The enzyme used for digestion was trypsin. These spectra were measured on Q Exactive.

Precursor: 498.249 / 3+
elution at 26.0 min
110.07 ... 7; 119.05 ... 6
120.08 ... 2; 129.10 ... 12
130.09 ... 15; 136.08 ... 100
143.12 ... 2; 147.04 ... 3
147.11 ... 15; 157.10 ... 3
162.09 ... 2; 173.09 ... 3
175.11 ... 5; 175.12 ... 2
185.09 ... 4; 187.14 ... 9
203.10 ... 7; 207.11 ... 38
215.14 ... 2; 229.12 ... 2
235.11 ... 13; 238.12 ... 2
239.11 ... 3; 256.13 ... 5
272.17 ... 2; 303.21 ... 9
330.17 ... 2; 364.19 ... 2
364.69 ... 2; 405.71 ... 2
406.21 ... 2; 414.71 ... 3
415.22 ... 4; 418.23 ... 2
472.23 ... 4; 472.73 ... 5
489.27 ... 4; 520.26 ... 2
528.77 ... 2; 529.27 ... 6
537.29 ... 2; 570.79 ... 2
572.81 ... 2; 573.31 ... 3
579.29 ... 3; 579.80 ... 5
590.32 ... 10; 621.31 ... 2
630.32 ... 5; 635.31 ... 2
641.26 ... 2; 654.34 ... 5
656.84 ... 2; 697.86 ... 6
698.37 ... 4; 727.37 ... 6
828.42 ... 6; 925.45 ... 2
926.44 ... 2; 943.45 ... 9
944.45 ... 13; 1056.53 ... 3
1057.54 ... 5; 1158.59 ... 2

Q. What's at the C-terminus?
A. Lysine (K)

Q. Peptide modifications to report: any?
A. No, none to report.

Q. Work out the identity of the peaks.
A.
* 147.11 = y1 +K
* 303.21 = y3 +GV
* 418.23 = y4 +D
* 489.27 = y5 +A
* 590.32 = y6 +T
* 727.37 = y7 +H
* 364.19 = y7++
* 828.42 = y8 +T
* 414.71 = y8++
* 943.45 = y9 +D
* 472.23 = y9++
* 1056.53 = y10 +I
* 528.77 = y10++
* 579.29 = y11++ +T
* 235.11 = b2 +YA
* 129.10 = y1-H2O
* 130.09 = y1-NH3
* 405.71 = y8-H2O++
* 925.45 = y9-H2O
* 207.11 = a2
* 157.10 = internal GV
* 173.09 = internal AT
* 185.09 = internal TT-H2O
* 187.14 = internal TI-CO
* 203.10 = internal TT
* 215.14 = internal TI
* 229.12 = internal ID
* 239.11 = internal TH
* 330.17 = internal TID
* 110.07 = imm(H)
* 136.08 = imm(Y)

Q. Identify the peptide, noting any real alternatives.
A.
1) YATTIDTHTADGVK [99%]